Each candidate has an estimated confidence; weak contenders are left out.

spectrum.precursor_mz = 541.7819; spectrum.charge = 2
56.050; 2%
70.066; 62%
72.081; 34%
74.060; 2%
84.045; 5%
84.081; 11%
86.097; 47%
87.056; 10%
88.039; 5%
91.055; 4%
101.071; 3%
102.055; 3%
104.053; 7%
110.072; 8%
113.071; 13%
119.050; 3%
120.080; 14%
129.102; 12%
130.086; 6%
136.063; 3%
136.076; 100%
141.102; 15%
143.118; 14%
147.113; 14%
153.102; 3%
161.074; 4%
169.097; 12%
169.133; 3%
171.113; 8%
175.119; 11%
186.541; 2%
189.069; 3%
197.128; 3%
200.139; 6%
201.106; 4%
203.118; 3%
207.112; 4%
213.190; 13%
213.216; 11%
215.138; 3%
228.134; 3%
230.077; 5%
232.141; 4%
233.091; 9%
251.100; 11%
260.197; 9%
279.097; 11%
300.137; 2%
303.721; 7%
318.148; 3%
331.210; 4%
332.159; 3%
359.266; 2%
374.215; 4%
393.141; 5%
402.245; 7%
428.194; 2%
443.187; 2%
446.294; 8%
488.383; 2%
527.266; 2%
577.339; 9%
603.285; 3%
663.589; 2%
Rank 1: YDNIMSVLK
Probability: 99%
Close rivals: none in contention
Mods: none; Calculated monoisotopic mass: 1081.5478 Da; Mass error: +1.4 ppm; Share of listed intensity explained: 53%; Protein: Arabinogalactan endo-beta-1,4-galactanase (R53137_KAKDMLNK_00482, A0ABN9YN89); Protein positions: 827-835
Peak annotations: y1 147.113; y2 260.197; y3 359.266; y4 446.294; y5 577.339; b2 279.097; b3 393.141; y1-18 129.102; y1-17 130.086; y4-17^2 215.138; a2 251.100; internal NI-28 200.139; internal NI 228.134; internal DN 230.077; internal MSV-18 300.137; internal MSV 318.148; immonium V 72.081; immonium K-17 84.081; immonium L/I 86.097; immonium N 87.056; immonium D 88.039; immonium M 104.053; immonium Y 136.076

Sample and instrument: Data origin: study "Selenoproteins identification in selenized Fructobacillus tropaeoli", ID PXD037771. The sample was taken from Fructobacillus tropaeoli. The digest was prepared with trypsin. Spectra were recorded on Q Exactive HF using HCD fragmentation.